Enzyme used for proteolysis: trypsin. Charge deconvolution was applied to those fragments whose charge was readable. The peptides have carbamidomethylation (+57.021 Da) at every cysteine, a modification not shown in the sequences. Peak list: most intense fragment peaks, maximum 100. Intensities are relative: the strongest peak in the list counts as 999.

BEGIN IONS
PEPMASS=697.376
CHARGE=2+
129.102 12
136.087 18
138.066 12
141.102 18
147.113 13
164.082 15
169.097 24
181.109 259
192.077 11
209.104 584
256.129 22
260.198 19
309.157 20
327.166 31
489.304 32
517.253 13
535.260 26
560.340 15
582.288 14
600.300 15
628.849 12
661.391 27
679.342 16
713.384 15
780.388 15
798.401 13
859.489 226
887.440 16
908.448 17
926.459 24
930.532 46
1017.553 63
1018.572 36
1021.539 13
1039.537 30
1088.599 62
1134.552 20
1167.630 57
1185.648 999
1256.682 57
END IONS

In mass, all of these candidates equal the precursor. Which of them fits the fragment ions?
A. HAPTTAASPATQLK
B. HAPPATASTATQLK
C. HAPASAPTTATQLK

HAPASAPTTATQLK, option C. Matching b and y ions: 10 for A, 11 for B and 15 for C.

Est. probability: 99%
Explained peaks:
129.102  y1-H2O
141.102  internal AP-CO
147.113  y1
169.097  internal AP
181.109  a2
209.104  b2
256.129  internal PAS
260.198  y2
327.166  internal APAS
489.304  y4
517.253  b6-H2O
535.260  b6
560.340  y5
600.300  internal PTTATQ
628.849  y13(2+)
661.391  y6
859.489  y8
887.440  b10-H2O
930.532  y9
1017.553  y10
1088.599  y11
1134.552  b12
1167.630  y12-H2O
1185.648  y12
1256.682  y13